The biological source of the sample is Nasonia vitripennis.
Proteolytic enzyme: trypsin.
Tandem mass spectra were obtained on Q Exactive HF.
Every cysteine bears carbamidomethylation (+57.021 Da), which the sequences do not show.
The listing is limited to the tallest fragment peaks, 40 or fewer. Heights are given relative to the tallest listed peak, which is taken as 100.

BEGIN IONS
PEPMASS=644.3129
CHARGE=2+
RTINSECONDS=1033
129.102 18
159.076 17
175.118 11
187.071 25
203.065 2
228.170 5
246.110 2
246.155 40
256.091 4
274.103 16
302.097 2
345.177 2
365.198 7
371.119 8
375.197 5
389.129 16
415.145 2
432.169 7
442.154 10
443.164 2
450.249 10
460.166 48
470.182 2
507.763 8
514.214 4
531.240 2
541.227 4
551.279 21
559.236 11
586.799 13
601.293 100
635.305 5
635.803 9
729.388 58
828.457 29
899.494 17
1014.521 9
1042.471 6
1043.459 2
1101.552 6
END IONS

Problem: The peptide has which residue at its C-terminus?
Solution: R (arginine).

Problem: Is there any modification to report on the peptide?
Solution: None.

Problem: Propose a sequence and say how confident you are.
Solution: DASDAVKPEEAR (0.99)

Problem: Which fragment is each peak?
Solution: 175.118 -> y1, 246.155 -> y2, 375.197 -> y3, 601.293 -> y5, 729.388 -> y6, 365.198 -> y6(2+), 828.457 -> y7, 899.494 -> y8, 450.249 -> y8(2+), 1014.521 -> y9, 507.763 -> y9(2+), 1101.552 -> y10, 551.279 -> y10(2+), 586.799 -> y11(2+), 187.071 -> b2, 274.103 -> b3, 389.129 -> b4, 460.166 -> b5, 559.236 -> b6, 1042.471 -> b10, 256.091 -> b3-H2O, 371.119 -> b4-H2O, 442.154 -> b5-H2O, 541.227 -> b6-H2O, 159.076 -> a2, 246.110 -> a3, 432.169 -> a5, 531.240 -> a6, 635.305 -> p-H2O(2+), 635.803 -> p-NH3(2+), 203.065 -> int. SD, 228.170 -> int. VK